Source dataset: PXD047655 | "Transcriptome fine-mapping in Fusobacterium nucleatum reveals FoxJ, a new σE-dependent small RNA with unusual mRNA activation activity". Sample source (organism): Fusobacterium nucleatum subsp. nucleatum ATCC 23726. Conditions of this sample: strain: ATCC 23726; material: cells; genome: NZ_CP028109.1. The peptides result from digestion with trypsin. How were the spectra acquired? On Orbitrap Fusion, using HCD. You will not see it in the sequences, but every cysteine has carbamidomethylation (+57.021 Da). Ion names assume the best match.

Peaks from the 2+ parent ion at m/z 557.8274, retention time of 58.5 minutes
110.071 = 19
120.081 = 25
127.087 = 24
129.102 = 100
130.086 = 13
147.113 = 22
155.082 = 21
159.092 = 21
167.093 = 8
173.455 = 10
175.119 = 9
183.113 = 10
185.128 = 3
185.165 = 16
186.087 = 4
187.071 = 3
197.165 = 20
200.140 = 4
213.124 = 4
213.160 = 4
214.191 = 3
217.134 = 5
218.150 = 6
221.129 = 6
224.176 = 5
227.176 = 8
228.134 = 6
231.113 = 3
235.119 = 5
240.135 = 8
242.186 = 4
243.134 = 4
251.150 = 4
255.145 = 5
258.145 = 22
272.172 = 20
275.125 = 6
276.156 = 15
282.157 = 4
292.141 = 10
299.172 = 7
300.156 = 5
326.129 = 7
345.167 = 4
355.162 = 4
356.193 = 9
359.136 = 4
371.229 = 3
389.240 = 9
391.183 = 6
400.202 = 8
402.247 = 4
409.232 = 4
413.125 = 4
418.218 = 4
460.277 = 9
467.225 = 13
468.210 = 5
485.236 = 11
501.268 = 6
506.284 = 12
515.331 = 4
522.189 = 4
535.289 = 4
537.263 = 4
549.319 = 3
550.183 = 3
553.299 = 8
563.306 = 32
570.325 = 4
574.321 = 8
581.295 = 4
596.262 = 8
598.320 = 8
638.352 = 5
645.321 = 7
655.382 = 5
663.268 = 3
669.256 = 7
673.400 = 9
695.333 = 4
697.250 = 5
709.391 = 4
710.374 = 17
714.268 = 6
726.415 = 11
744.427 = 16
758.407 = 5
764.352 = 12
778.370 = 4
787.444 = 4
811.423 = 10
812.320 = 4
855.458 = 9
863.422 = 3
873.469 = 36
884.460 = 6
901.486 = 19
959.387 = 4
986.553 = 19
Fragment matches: 147.113 -> y1; 276.156 -> y2; 389.240 -> y3; 460.277 -> y4; 574.321 -> y5; 744.427 -> y7; 873.469 -> y8; 986.553 -> y9; 242.186 -> b2; 371.229 -> b3; 655.382 -> b6; 726.415 -> b7; 129.102 -> y1-H2O; 130.086 -> y1-NH3; 258.145 -> y2-H2O; 855.458 -> y8-H2O; 224.176 -> b2-H2O; 638.352 -> b6-NH3; 709.391 -> b7-NH3; 214.191 -> a2; 549.319 -> parent-NH3++; 299.172 -> LNA internal; 300.156 -> IEG internal; 356.193 -> GLNA internal
Sequence: KIEGLNALEK [confident]
Modified residues: none; Molecular formula: C49H87N13O16; Intensity explained: 36%; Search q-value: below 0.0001; Source protein: UvrABC system protein A (uvrA, D5RCJ7); Location: 690-699; Neutral mass: 1113.640 Da; Order not fixed by the main ion series: G4-L5
Probable second peptide in the scan: VINNGTINLR, charge 2, m/z 557.32; its peaks: 175.119 -> y1; 213.160 -> b2; 402.247 -> y3; 515.331 -> y4; 673.400 -> y6; 787.444 -> y7; 901.486 -> y8